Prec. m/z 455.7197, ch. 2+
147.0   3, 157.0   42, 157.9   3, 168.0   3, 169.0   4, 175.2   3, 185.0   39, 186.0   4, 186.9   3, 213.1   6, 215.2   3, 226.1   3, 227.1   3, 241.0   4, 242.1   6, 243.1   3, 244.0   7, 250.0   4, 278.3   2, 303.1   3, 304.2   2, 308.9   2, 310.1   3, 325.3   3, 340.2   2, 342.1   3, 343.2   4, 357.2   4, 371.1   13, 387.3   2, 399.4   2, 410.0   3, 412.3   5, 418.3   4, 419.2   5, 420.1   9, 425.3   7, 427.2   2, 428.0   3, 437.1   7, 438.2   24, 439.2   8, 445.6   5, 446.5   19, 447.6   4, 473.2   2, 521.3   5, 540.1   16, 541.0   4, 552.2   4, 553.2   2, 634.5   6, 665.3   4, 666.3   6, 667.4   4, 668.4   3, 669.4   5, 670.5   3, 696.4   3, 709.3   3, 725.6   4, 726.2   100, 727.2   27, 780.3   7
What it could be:
* ALGEDSYR - 99%
Mods: none; Chemical formula: C38H59N11O15; Monoisotopic mass: 909.4192 Da; Precursor error: +6.2 ppm; Source protein: Uncharacterized protein YacC (yacC, P0AA95); Organism: Escherichia coli; Measured neutral mass: 909.425 Da; Stretches of unproven order: D5-Y7
Matched peaks: a2 or y1-H2O (157.0), y1 (175.2), b2 (185.0), b3 (242.1), b4 (371.1), y7²⁺ (420.1), prec-H2O²⁺ (446.5), y4 (540.1), y4 iso1 (541.0), y6 (726.2), y6 iso1 (727.2)

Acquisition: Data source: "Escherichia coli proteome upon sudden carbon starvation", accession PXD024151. This one is from Escherichia coli. Sample conditions: material: cells. Cleaved with trypsin. The instrument in this experiment was LTQ Orbitrap Elite; ions were fragmented by CID. Low-resolution MS/MS; allow 0.5 m/z on fragment masses.